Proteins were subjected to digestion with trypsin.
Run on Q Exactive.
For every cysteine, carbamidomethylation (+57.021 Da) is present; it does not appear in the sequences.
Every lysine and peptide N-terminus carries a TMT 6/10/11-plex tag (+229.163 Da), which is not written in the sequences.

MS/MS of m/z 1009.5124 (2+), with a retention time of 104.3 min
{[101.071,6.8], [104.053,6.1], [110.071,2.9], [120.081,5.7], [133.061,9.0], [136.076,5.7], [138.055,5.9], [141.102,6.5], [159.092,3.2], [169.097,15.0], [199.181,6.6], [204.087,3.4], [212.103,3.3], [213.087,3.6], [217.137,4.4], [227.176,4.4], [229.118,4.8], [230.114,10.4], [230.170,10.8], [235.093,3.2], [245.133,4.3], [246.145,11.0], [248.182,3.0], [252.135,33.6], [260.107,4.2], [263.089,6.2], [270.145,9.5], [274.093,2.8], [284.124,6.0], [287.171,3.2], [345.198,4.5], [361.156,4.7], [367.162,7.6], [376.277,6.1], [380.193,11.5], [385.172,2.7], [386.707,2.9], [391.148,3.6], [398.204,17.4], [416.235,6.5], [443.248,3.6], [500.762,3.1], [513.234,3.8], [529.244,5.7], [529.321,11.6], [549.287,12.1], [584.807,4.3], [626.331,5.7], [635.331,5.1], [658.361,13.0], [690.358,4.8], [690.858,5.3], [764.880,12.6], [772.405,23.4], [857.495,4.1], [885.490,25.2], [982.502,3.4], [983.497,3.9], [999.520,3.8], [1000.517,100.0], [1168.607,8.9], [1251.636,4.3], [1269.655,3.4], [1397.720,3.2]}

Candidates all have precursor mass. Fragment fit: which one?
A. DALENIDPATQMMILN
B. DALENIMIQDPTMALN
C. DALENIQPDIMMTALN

A, peptide DALENIDPATQMMILN. b and y ions that find a matching peak: 12 for A, 8 for B and 8 for C.

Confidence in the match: 99%
Ion assignments:
101.071 immonium Q
104.053 immonium M
133.061 y1
141.102 internal PA-CO
169.097 internal PA
199.181 internal IL-CO
212.103 internal TQ-H2O
213.087 internal DP
217.137 internal MI-CO
227.176 internal IL
229.118 y2-NH3
230.114 internal TQ
230.170 cleaved tag
235.093 internal MM-CO
245.133 internal MI
246.145 y2
252.135 internal PAT-H2O
260.107 internal QM
263.089 internal MM
270.145 internal PAT
284.124 internal DPA
345.198 b1
361.156 internal TQM
385.172 internal DPAT
391.148 internal QMM
398.204 internal PATQ
416.235 b2
529.244 internal PATQM
529.321 b3
658.361 b4
772.405 b5
857.495 a6
885.490 b6
982.502 b7-H2O
983.497 b7-NH3
1000.517 b7
1168.607 b9
1251.636 b10-H2O
1269.655 b10
1397.720 b11